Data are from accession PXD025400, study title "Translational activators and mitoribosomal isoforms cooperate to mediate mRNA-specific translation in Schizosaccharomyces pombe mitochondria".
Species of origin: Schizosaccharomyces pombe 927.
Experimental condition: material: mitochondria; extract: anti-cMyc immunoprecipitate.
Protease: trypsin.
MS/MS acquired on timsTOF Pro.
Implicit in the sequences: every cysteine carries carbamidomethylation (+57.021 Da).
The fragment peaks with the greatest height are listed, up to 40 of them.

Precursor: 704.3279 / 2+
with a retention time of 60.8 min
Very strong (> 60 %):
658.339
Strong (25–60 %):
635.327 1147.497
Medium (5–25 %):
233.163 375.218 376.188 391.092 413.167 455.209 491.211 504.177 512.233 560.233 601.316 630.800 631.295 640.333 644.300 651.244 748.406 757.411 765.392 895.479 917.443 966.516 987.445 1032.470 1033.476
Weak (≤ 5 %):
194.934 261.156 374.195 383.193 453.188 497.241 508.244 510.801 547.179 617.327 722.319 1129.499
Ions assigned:
a2 233.163
b2 261.156
y3 375.218
b3 376.188
int. VGPE 383.193
int. DDC 391.092
b4 491.211
int. LDDC 504.177
y5 601.316
y11^2 630.800
y6-18 640.333
b5 651.244
y6 658.339
y7 757.411
y8 917.443
y9 1032.470
y10-18 1129.499
y10 1147.497
Best hit: FLDDCVGPEVEK
Conf.: very strong, 99%
Formula: C61H94N14O22S | Calculated mass: 1406.6388 Da | Mass error: +1.7 ppm | Matched intensity: 62% | Bonds covered: 8 of 11 | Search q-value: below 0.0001 | Organism: Schizosaccharomyces pombe